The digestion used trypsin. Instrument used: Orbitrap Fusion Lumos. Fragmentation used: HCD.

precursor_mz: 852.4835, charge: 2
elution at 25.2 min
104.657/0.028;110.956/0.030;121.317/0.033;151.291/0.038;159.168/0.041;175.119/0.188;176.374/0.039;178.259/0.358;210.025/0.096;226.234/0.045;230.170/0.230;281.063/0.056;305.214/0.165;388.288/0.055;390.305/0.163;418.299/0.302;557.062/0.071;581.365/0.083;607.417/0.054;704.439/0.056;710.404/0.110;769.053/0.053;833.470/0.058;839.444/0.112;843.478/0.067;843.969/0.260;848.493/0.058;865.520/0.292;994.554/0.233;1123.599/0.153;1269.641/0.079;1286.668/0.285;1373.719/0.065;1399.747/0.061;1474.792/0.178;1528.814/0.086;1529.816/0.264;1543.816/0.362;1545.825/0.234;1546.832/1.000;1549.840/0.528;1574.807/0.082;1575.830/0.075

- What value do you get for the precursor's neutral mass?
  Applying (m/z − 1.00728) × 2 yields 1702.952 Da.

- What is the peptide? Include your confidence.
  [+304.2071]-LYEEGSNK[+304.2071]R, 99%

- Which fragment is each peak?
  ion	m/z
y1	175.119
intact tag	305.214
a1	390.305
b1	418.299
b2	581.365
y2	607.417
y3-NH3	704.439
b3	710.404
b4	839.444
prec-H2O 2+	843.478
prec-NH3 2+	843.969
y5-NH3	848.493
y5	865.520
y6	994.554
y7	1123.599
y8-NH3	1269.641
y8	1286.668

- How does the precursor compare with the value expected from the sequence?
  Error in ppm: +1.5 (calculated m/z 852.4822).

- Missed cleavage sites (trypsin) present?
  It contains 1, located after K8.

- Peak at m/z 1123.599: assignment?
  The peak at m/z 1123.599 is assigned to y7, which represents the last 7 residues (EEGSNKR), charge 1+.